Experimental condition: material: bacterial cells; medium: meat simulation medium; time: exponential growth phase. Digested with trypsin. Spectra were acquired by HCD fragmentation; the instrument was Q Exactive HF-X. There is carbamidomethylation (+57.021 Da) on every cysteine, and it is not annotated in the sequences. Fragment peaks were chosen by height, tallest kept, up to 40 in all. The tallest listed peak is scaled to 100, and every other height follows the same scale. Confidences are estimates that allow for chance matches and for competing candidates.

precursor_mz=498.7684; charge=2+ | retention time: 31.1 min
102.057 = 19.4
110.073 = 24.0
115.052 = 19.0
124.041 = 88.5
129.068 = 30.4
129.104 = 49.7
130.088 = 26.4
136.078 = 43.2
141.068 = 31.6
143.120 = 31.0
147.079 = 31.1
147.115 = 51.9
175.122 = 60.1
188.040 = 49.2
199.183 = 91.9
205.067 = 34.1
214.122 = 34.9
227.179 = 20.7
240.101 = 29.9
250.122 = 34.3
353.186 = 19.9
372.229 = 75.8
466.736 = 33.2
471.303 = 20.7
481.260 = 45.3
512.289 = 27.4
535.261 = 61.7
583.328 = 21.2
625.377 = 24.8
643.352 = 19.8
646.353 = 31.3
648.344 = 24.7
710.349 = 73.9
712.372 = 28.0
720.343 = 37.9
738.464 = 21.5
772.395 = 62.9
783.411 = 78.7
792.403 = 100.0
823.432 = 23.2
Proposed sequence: (+43.01)-AVAEVHAEK (75%)
Observed mass: 995.522 Da
Peaks accounted for: y1 147.115 | y5 583.328 | y6 712.372 | y7 783.411 | b1 115.052 | b2 214.122 | y1-H2O 129.104 | y1-NH3 130.088 | immonium E 102.057 | immonium H 110.073